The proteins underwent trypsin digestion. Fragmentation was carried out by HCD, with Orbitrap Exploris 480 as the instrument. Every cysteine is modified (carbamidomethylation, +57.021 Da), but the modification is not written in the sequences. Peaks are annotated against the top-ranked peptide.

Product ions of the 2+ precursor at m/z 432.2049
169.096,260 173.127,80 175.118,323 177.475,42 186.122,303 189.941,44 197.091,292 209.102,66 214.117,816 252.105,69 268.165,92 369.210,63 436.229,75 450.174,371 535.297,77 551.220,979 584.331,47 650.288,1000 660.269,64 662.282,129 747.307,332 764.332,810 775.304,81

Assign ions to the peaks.
175.118 y1; 450.174 y3; 551.220 y4; 650.288 y5; 764.332 y6; 214.117 b2; 747.307 y6-17; 197.091 b2-17; 186.122 a2

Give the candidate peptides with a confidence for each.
{"VNVTCDR": "high, 99%"}

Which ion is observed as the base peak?
m/z 650.288 is assigned as y5, that is, the last 5 residues (VTCDR), charge 1+.

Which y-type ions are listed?
y1, y3, y4, y5 and y6.

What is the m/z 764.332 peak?
m/z 764.332 is y6: the last 6 residues (NVTCDR), charge 1+.